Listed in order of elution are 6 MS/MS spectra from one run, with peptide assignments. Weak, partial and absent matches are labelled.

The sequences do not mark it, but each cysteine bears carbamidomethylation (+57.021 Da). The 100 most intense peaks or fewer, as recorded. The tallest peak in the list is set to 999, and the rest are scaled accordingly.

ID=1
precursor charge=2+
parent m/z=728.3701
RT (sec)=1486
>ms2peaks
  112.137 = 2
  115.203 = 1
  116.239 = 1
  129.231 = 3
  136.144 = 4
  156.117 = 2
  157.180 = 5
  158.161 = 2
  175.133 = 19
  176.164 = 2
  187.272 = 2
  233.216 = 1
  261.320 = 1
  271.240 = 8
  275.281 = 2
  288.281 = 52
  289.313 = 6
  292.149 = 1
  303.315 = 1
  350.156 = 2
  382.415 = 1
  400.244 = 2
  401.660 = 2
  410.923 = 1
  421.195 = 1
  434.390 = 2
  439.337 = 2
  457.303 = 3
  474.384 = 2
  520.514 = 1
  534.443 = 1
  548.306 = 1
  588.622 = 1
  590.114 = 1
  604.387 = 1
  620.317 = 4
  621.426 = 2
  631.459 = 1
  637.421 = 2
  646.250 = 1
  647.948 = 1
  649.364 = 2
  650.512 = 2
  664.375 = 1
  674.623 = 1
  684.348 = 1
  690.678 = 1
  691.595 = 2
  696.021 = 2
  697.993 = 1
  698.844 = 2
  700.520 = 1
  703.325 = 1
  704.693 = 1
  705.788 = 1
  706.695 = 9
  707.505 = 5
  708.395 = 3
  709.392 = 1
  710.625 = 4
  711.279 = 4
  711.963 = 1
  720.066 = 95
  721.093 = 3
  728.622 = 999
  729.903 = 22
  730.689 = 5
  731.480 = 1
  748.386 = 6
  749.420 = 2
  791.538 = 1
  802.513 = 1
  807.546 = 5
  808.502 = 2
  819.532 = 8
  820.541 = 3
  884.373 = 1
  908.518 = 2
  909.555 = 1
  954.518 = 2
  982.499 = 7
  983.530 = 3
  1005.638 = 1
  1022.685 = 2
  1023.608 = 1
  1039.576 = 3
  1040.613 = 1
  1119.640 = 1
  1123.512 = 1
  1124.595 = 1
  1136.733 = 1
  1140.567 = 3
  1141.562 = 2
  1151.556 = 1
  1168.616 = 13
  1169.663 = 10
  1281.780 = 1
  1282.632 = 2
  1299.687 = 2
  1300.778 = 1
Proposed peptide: RYNNTVAYGELR - 60%
Peak assignments:
748.39 b6

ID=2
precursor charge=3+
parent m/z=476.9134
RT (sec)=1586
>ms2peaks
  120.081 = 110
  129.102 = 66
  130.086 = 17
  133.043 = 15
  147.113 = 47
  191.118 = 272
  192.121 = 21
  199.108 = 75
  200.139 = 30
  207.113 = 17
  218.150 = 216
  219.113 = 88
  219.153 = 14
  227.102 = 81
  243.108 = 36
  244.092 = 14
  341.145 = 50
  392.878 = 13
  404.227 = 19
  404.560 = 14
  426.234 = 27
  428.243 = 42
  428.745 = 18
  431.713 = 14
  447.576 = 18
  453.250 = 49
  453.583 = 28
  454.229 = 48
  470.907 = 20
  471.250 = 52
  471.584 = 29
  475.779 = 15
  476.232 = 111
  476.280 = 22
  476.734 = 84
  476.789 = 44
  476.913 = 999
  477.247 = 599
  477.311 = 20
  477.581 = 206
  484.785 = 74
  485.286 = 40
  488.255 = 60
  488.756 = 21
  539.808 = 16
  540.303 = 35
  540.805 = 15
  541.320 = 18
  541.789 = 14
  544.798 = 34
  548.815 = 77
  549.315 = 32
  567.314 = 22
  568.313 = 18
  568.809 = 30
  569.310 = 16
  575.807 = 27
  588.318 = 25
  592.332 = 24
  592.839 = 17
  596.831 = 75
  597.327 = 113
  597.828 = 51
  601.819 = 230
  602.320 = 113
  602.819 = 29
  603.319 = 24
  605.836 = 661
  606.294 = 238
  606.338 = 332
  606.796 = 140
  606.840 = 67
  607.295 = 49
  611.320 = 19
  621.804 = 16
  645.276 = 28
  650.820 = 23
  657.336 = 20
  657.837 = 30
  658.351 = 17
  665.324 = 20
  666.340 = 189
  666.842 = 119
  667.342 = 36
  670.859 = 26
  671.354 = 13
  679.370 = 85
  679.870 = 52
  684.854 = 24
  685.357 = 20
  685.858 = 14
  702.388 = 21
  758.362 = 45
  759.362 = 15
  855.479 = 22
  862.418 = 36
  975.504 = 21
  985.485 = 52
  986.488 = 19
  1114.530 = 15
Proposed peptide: PENILCVNRDAK - 99%
Modifications: only the fixed ones | Formula: C59H101N19O20S
Peak assignments:
129.10 y1-H2O
130.09 y1-NH3
133.04 Imm-C(cam)
147.11 y1
199.11 a2
200.14 y2-H2O
218.15 y2
219.15 y2 M+1
227.10 b2
341.15 b3
426.23 a4
431.71 y7++
454.23 b4
470.91 p-H2O+++
476.91 p+++
477.25 p+++ M+1
477.58 p+++ M+2
488.26 y8++
488.76 y8++ M+1
544.80 y9++
567.31 b5
601.82 y10++
602.32 y10++ M+1
602.82 y10++ M+2
603.32 y10++ M+3
606.29 b10++
606.80 b10++ M+1
607.30 b10++ M+2
657.34 y11-H2O++
657.84 y11-H2O++ M+1
666.34 y11++
666.84 y11++ M+1
667.34 y11++ M+2
702.39 y6
862.42 y7
975.50 y8

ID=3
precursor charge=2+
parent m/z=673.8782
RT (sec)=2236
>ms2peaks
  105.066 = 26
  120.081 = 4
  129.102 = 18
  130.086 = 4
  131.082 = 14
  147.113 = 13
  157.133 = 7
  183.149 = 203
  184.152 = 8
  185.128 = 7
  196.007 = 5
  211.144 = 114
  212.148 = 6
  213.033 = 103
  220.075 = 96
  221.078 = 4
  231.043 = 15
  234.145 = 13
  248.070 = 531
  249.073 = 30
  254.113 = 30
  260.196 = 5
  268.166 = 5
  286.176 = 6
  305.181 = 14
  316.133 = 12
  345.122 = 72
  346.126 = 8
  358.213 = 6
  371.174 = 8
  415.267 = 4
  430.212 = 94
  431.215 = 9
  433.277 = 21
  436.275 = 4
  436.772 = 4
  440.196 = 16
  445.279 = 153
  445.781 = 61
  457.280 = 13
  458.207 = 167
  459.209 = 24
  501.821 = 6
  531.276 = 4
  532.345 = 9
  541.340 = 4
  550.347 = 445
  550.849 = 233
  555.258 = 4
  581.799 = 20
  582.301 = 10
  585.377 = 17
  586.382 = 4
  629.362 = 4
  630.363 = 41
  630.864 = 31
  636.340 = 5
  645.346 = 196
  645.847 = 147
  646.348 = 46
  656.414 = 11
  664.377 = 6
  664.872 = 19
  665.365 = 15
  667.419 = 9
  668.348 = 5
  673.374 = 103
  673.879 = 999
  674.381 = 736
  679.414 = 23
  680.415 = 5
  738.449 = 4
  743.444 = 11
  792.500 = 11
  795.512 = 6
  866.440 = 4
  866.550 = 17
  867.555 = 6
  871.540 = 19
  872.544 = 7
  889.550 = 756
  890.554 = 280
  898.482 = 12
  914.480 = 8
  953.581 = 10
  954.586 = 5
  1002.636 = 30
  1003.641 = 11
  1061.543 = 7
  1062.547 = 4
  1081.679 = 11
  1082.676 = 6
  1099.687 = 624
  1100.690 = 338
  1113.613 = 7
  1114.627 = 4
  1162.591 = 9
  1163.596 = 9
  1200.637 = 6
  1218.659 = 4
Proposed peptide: SCPIPLFVKASK - 99%
Modifications: only the fixed ones | Formula: C62H103N15O16S
Peak assignments:
120.08 Imm-F
129.10 y1-H2O
130.09 y1-NH3
147.11 y1
183.15 internal PI-CO
184.15 internal PI-CO M+1
211.14 internal PI
212.15 internal PI M+1
220.08 a2
221.08 a2 M+1
234.15 y2
248.07 b2
249.07 b2 M+1
305.18 y3
345.12 b3
346.13 b3 M+1
358.21 internal PLF
371.17 internal CPI
415.27 y4-H2O
430.21 a4
431.22 a4 M+1
433.28 y4
436.28 y8-H2O++
436.77 y8-H2O++ M+1
440.20 b4-H2O
445.28 y8++
445.78 y8++ M+1
457.28 internal PLFV
458.21 b4
459.21 b4 M+1
501.82 y9++
532.35 y5
541.34 y10-H2O++
550.35 y10++
550.85 y10++ M+1
555.26 b5
585.38 internal PLFVK
586.38 internal PLFVK M+1
630.36 y11++
630.86 y11++ M+1
656.41 internal PLFVKA
664.87 p-H2O++
665.37 p-NH3++
667.42 internal PIPLFV
668.35 b6
673.88 p++
674.38 p++ M+1
679.41 y6
680.42 y6 M+1
792.50 y7
871.54 y8-H2O
872.54 y8-H2O M+1
889.55 y8
890.55 y8 M+1
914.48 b8
1002.64 y9
1003.64 y9 M+1
1081.68 y10-H2O
1082.68 y10-H2O M+1
1099.69 y10
1100.69 y10 M+1
1113.61 b10
1200.64 b11

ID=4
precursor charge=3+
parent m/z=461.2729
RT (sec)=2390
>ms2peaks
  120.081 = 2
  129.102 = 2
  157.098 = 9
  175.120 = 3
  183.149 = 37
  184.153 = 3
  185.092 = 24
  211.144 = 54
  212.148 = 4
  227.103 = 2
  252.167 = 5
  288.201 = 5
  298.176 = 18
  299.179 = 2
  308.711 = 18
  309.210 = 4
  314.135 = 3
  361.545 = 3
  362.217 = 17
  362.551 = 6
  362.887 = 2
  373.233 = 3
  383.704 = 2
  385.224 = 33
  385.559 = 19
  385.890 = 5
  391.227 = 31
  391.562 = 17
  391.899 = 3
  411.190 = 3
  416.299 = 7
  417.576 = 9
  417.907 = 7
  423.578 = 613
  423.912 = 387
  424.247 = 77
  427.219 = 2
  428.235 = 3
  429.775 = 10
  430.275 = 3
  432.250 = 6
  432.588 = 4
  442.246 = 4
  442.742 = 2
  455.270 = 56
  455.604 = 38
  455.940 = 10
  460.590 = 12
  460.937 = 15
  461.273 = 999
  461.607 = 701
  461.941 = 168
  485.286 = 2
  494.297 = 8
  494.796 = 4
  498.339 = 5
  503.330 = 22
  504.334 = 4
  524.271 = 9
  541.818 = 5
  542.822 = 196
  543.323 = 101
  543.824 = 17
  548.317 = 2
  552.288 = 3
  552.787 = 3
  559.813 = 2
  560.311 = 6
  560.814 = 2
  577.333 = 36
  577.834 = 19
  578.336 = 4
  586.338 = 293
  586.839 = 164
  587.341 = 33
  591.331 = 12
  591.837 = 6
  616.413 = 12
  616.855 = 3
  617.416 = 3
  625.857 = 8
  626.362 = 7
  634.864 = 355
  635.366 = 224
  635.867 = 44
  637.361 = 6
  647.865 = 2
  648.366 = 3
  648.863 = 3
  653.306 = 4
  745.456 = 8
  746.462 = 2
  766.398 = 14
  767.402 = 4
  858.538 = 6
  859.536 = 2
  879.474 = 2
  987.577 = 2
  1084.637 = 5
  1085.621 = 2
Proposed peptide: LPSPELELSKLR - 99%
Modifications: none | Formula: C62H108N16O19
Peak assignments:
157.10 internal PS-CO
175.12 y1
183.15 a2
184.15 a2 M+1
185.09 internal PS
211.14 b2
212.15 b2 M+1
227.10 internal PE
252.17 y4++
288.20 y2
298.18 b3
299.18 b3 M+1
308.71 y5++
309.21 y5++ M+1
314.14 internal SPE
362.22 y9+++
362.55 y9+++ M+1
362.89 y9+++ M+2
373.23 y6++
391.23 y10+++
391.56 y10+++ M+1
391.90 y10+++ M+2
411.19 internal PSPE
416.30 y3
423.58 y11+++
423.91 y11+++ M+1
424.25 y11+++ M+2
427.22 internal SPEL
429.78 y7++
430.28 y7++ M+1
455.27 p-H2O+++
455.60 p-H2O+++ M+1
455.94 p-H2O+++ M+2
461.27 p+++
461.61 p+++ M+1
461.94 p+++ M+2
485.29 y8-H2O++
494.30 y8++
494.80 y8++ M+1
503.33 y4
504.33 y4 M+1
524.27 b5
542.82 y9++
543.32 y9++ M+1
543.82 y9++ M+2
577.33 y10-H2O++
577.83 y10-H2O++ M+1
578.34 y10-H2O++ M+2
586.34 y10++
586.84 y10++ M+1
587.34 y10++ M+2
616.41 y5
617.42 y5 M+1
625.86 y11-H2O++
626.36 y11-H2O++ M+1
634.86 y11++
635.37 y11++ M+1
635.87 y11++ M+2
637.36 b6
745.46 y6
746.46 y6 M+1
766.40 b7
767.40 b7 M+1
858.54 y7
859.54 y7 M+1
987.58 y8
1084.64 y9

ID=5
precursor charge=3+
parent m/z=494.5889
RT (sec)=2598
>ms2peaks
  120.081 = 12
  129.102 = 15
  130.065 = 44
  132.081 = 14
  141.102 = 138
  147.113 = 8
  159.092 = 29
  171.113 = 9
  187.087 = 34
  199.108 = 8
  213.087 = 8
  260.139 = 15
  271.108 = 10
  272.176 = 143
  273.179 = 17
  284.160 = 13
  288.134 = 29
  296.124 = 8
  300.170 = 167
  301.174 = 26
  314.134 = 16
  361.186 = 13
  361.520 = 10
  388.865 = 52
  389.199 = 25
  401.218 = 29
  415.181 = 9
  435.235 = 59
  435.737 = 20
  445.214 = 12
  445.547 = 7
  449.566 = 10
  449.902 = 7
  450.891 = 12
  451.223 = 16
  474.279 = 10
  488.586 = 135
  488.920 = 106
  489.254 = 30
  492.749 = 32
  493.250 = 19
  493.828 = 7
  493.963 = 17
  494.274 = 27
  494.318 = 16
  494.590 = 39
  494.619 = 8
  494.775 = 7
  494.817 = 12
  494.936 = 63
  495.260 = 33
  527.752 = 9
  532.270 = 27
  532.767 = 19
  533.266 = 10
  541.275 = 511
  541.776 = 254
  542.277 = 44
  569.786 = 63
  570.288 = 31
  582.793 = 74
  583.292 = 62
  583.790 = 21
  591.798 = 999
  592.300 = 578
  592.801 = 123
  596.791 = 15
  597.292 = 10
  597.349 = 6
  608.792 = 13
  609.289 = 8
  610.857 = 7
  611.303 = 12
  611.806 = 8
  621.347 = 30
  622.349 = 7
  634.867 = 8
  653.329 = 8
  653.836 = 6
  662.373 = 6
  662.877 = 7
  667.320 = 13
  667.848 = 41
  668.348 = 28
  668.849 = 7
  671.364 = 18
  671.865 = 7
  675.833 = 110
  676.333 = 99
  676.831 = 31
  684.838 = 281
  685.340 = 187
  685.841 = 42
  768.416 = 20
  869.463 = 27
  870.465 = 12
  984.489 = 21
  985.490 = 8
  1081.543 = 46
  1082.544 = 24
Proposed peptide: IWTPDTFFRNGK - 99%
Modifications: none | Formula: C70H100N18O18
Peak assignments:
120.08 Imm-F
129.10 y1-H2O
147.11 y1
159.09 Imm-W
171.11 internal TP-CO
199.11 internal TP
213.09 internal PD
260.14 internal WT-CO
272.18 a2
273.18 a2 M+1
288.13 internal WT
296.12 internal TPD-H2O
300.17 b2
301.17 b2 M+1
314.13 internal TPD
361.19 y9+++
361.52 y9+++ M+1
401.22 b3
415.18 internal TPDT
435.24 y7++
435.74 y7++ M+1
474.28 y4
488.59 p-H2O+++
488.92 p-H2O+++ M+1
489.25 p-H2O+++ M+2
492.75 y8++
493.25 y8++ M+1
494.59 p+++
532.27 y9-H2O++
541.28 y9++
541.78 y9++ M+1
542.28 y9++ M+2
582.79 b9++
583.29 b9++ M+1
583.79 b9++ M+2
591.80 y10++
592.30 y10++ M+1
592.80 y10++ M+2
621.35 y5
622.35 y5 M+1
675.83 y11-H2O++
676.33 y11-H2O++ M+1
676.83 y11-H2O++ M+2
684.84 y11++
685.34 y11++ M+1
685.84 y11++ M+2
768.42 y6
869.46 y7
870.47 y7 M+1
984.49 y8
985.49 y8 M+1
1081.54 y9
1082.54 y9 M+1

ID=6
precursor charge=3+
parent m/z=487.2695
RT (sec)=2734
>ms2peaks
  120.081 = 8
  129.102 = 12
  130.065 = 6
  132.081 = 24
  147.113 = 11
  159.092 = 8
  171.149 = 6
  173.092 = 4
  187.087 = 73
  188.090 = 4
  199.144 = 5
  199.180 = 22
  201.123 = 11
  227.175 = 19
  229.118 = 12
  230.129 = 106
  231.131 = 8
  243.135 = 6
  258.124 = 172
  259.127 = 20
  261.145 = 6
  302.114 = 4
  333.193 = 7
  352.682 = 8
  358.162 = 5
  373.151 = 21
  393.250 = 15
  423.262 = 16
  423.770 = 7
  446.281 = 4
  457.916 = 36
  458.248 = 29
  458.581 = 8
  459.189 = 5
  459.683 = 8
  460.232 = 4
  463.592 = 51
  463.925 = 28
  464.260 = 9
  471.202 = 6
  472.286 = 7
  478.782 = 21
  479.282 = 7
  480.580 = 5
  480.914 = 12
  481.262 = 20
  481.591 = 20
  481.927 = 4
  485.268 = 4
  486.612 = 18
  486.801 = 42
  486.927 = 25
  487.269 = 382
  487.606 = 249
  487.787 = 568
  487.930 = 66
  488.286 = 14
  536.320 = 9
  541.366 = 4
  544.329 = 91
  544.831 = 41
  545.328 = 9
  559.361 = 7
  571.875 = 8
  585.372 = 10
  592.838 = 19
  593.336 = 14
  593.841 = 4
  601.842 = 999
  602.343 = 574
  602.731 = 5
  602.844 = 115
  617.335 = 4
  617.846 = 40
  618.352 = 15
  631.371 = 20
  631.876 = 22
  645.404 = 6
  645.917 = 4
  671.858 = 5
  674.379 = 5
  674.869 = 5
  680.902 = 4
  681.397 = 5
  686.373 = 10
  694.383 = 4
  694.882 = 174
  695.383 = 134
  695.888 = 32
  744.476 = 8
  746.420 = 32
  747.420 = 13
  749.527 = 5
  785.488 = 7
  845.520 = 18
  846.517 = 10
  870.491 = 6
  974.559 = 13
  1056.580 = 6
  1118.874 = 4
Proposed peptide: AWDLETGKLLWK - 99%
Modifications: none | Formula: C70H106N16O18
Peak assignments:
129.10 y1-H2O
147.11 y1
159.09 Imm-W
199.18 internal LL-CO
201.12 internal DL-CO
227.18 internal LL
229.12 internal DL
230.13 a2
231.13 a2 M+1
243.14 internal LE
258.12 b2
259.13 b2 M+1
302.11 internal WD
333.19 y2
358.16 internal DLE
373.15 b3
423.26 y7++
446.28 y3
463.59 y11+++
463.93 y11+++ M+1
464.26 y11+++ M+2
478.78 y8-H2O++
479.28 y8-H2O++ M+1
481.26 p-H2O+++
487.27 p+++
487.61 p+++ M+1
544.33 y9++
544.83 y9++ M+1
545.33 y9++ M+2
559.36 y4
592.84 y10-H2O++
593.34 y10-H2O++ M+1
593.84 y10-H2O++ M+2
601.84 y10++
602.34 y10++ M+1
602.84 y10++ M+2
686.37 y11-NH3++
694.88 y11++
695.38 y11++ M+1
695.89 y11++ M+2
744.48 y6
845.52 y7
846.52 y7 M+1
974.56 y8

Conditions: Sample conditions: run type: standard. Fragmentation method: HCD. No biological sample was used; the peptides were synthesised.